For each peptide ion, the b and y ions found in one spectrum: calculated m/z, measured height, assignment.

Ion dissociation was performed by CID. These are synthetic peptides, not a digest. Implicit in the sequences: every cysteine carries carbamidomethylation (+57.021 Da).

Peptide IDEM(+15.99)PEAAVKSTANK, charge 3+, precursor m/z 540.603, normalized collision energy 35
```text
696.345 / 100 (y13^2)
558.306 / 78 (y11^2)
753.859 / 45 (y14^2)
631.824 / 28 (y12^2)
505.196 / 13 (b4)
229.118 / 11 (b2)
445.259 / 8 (y9^2)
358.161 / 4 (b3)
520.273 / 4 (y5)
509.780 / 3 (y10^2)
409.740 / 2 (y8^2)
648.367 / 2 (y6)
1115.605 / 2 (y11)
737.348 / 2 (b14^2)
324.687 / 1 (y6^2)
818.473 / 1 (y8)
731.292 / 1 (b6)
747.436 / 1 (y7)
374.222 / 1 (y7^2)
873.366 / 1 (b8)
889.510 / 1 (y9)
644.808 / 1 (b12^2)
594.284 / 1 (b11^2)
972.434 / 1 (b9)
802.329 / 1 (b7)
550.768 / 1 (b10^2)
433.241 / 1 (y4)
260.640 / 1 (y5^2)
217.124 / 1 (y4^2)
680.327 / 1 (b13^2)
261.156 / 1 (y2)
332.193 / 1 (y3)
602.249 / 1 (b5)
1018.553 / 1 (y10)
1100.529 / 1 (b10)
1288.609 / 1 (b12)
```

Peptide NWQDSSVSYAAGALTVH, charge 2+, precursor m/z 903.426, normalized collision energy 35
```text
989.505 / 100 (y10)
739.410 / 57 (y8)
597.336 / 56 (y6)
668.373 / 52 (y7)
469.277 / 29 (y4)
1209.517 / 28 (b11)
1088.573 / 27 (y11)
817.348 / 23 (b7)
1175.605 / 23 (y12)
753.365 / 22 (y15^2)
1377.664 / 22 (y14)
846.405 / 21 (y16^2)
1262.638 / 20 (y13)
356.193 / 19 (y3)
1450.660 / 18 (b14)
1337.576 / 16 (b13)
1138.480 / 16 (b10)
588.306 / 15 (y12^2)
718.279 / 13 (b6)
540.314 / 13 (y5)
1505.723 / 12 (y15)
429.188 / 11 (b3)
631.247 / 10 (b5)
1067.443 / 7 (b9)
1266.539 / 6 (b12)
301.130 / 6 (b2)
689.336 / 6 (y14^2)
544.215 / 6 (b4)
495.256 / 4 (y10^2)
1650.776 / 2 (b16)
1551.707 / 2 (b15)
370.208 / 1 (y8^2)
902.473 / 1 (y9)
904.380 / 1 (b8)
255.145 / 1 (y2)
```

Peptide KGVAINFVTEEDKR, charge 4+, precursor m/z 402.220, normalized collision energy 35
```text
512.259 / 100 (y8^2)
438.725 / 99 (y7^2)
389.190 / 93 (y6^2)
379.856 / 47 (y9^3)
356.229 / 32 (b4)
469.313 / 28 (b5)
569.280 / 28 (y9^2)
292.182 / 25 (b6^2)
292.819 / 25 (y7^3)
583.356 / 24 (b6)
341.842 / 19 (y8^3)
365.716 / 18 (b7^2)
415.250 / 10 (b8^2)
730.425 / 7 (b7)
235.160 / 7 (b5^2)
303.214 / 4 (y2)
493.260 / 3 (y13^3)
338.667 / 3 (y5^2)
175.119 / 3 (y1)
417.551 / 2 (y10^3)
285.192 / 2 (b3)
547.283 / 1 (y4)
274.145 / 1 (y4^2)
209.624 / 1 (y3^2)
652.330 / 1 (b12^2)
465.774 / 1 (b9^2)
418.241 / 1 (y3)
441.230 / 1 (y11^3)
474.253 / 1 (y12^3)
183.099 / 1 (y4^3)
530.295 / 1 (b10^2)
186.124 / 1 (b2)
143.100 / 1 (b3^2)
661.341 / 1 (y11^2)
625.822 / 1 (y10^2)
477.921 / 1 (b13^3)
676.326 / 1 (y5)
226.114 / 1 (y5^3)
152.111 / 1 (y2^2)
777.374 / 1 (y6)
716.378 / 1 (b13^2)
140.085 / 1 (y3^3)
829.493 / 1 (b8)
876.442 / 1 (y7)
1059.583 / 1 (b10)
739.386 / 1 (y13^2)
```

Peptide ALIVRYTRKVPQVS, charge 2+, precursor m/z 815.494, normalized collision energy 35
```text
762.972 / 100 (b13^2)
713.438 / 37 (b12^2)
600.882 / 29 (b10^2)
551.348 / 29 (b9^2)
430.230 / 27 (y4)
1077.605 / 26 (y9)
716.445 / 17 (b6)
657.393 / 17 (y6)
553.382 / 16 (b5)
973.594 / 15 (b8)
666.891 / 12 (y11^2)
529.298 / 8 (y5)
298.213 / 8 (b3)
914.542 / 8 (y8)
723.433 / 7 (y12^2)
649.409 / 7 (b11^2)
1200.758 / 7 (b10)
397.281 / 6 (b4)
1101.689 / 5 (b9)
487.301 / 4 (b8^2)
617.357 / 4 (y10^2)
539.306 / 3 (y9^2)
817.493 / 2 (b7)
409.250 / 2 (b7^2)
407.251 / 1 (y7^2)
1297.810 / 1 (b11)
1332.775 / 1 (y11)
333.177 / 1 (y3)
1425.869 / 1 (b12)
1233.706 / 1 (y10)
1445.859 / 1 (y12)
```

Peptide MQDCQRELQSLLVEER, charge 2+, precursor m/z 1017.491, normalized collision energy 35
```text
830.428 / 100 (y13^2)
1730.820 / 14 (b14)
1086.615 / 11 (y9)
887.941 / 10 (y14^2)
1215.658 / 9 (y10)
845.473 / 9 (y7)
1859.863 / 8 (b15)
973.531 / 8 (y8)
1601.777 / 6 (b13)
948.366 / 5 (b7)
1502.709 / 5 (b12)
645.357 / 5 (y5)
1189.509 / 5 (b9)
304.162 / 5 (y2)
1389.625 / 5 (b11)
1061.450 / 4 (b8)
758.441 / 4 (y6)
819.324 / 3 (b6)
532.273 / 3 (y4)
686.383 / 3 (y11^2)
433.204 / 3 (y3)
750.412 / 2 (y12^2)
1276.541 / 2 (b10)
951.971 / 2 (y15^2)
930.435 / 1 (b15^2)
751.858 / 1 (b12^2)
663.223 / 1 (b5)
695.316 / 1 (b11^2)
638.774 / 1 (b10^2)
1371.759 / 1 (y11)
595.258 / 1 (b9^2)
865.914 / 1 (b14^2)
801.392 / 1 (b13^2)
375.133 / 1 (b3)
535.164 / 1 (b4)
531.229 / 1 (b8^2)
487.269 / 1 (y8^2)
1499.818 / 1 (y12)
608.333 / 1 (y10^2)
1659.848 / 1 (y13)
1774.875 / 1 (y14)
1902.934 / 1 (y15)
```

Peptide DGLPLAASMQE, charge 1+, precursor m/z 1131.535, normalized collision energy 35
```text
984.482 / 100 (b10)
846.403 / 46 (y8)
856.423 / 17 (b9)
638.351 / 13 (b7)
725.383 / 9 (b8)
636.266 / 8 (y6)
567.314 / 5 (b6)
565.229 / 4 (y5)
1016.508 / 4 (y10)
959.487 / 3 (y9)
749.350 / 2 (y7)
494.192 / 2 (y4)
496.277 / 2 (b5)
383.193 / 1 (b4)
407.159 / 1 (y3)
```

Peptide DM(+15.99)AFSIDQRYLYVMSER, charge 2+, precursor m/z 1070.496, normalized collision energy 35
```text
672.840 / 100 (y10^2)
1012.982 / 63 (y16^2)
1344.673 / 10 (y10)
939.464 / 6 (y15^2)
784.366 / 5 (y6)
924.377 / 5 (b8)
1965.872 / 4 (b16)
1459.700 / 3 (y11)
897.450 / 3 (y7)
983.440 / 3 (b16^2)
1519.689 / 3 (b12)
622.274 / 3 (b10^2)
903.946 / 3 (y14^2)
522.234 / 2 (y4)
681.291 / 2 (b6)
875.402 / 2 (b14^2)
830.412 / 2 (y13^2)
391.194 / 2 (y3)
621.302 / 2 (y5)
730.354 / 2 (y11^2)
796.318 / 2 (b7)
1243.541 / 1 (b10)
1356.625 / 1 (b11)
1080.478 / 1 (b9)
1659.816 / 1 (y13)
918.918 / 1 (b15^2)
1618.757 / 1 (b13)
```